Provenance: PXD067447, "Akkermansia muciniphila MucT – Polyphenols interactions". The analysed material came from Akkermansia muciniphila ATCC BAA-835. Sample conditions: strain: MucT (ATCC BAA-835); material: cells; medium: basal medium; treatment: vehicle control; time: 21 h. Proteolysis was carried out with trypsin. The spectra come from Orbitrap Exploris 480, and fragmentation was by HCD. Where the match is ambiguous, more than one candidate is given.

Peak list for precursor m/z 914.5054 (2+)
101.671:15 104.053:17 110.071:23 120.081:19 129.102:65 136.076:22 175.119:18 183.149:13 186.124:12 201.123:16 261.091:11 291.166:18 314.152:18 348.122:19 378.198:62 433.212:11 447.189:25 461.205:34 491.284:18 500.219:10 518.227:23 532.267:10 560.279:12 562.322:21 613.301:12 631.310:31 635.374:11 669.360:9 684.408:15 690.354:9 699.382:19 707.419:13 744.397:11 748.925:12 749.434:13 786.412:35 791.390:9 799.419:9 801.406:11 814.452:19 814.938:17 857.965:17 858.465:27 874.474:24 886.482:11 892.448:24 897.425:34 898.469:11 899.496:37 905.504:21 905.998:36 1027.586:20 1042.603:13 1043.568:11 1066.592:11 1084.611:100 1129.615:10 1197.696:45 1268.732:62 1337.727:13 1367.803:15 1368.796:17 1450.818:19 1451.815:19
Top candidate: ISMEVALGKISHAISSGK
Posterior probability: 99%
Mods: none
Molecular formula: C79H138N22O25S
Precursor error: +2.1 ppm
Backbone bonds with an ion: 15 of 17
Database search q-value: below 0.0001
Organism: Akkermansia muciniphila
Measured neutral mass: 1826.996 Da
Matched peaks: 1084.611 [y11+], 129.102 [y1-H2O+], 1268.732 [y13+], 378.198 [y4+], 1197.696 [y12+], 899.496 [y9+], 905.998 [precursor-NH3++], 786.412 [y8+], 461.205 [b4+], 631.310 [b6+], 858.465 [y17++ isotope], 447.189 [SMEV internal], 110.071 [Imm-H], 562.322 [y6+], 905.504 [precursor-H2O++], 1027.586 [y10+], 699.382 [y7+], 1451.815 [b14+ isotope], 348.122 [SME internal], 1450.818 [b14+], 814.452 [y16++], 491.284 [y5+], 291.166 [y3+], 314.152 [b3-H2O+], 857.965 [y17++], 1368.796 [y14+ isotope], 104.053 [Imm-M], 201.123 [b2+], 684.408 [y14++], 1367.803 [y14+], 1042.603 [b10+], 749.434 [y15++ isotope], 1337.727 [b13+], 748.925 [y15++], 560.279 [b5+], 613.301 [b6-H2O+], 186.124 [y2-H2O+], 801.406 [b8+], 1066.592 [y11-H2O+], 433.212 [a4+], 261.091 [ME internal], 744.397 [b7+], 1129.615 [b11+], 669.360 [b13++]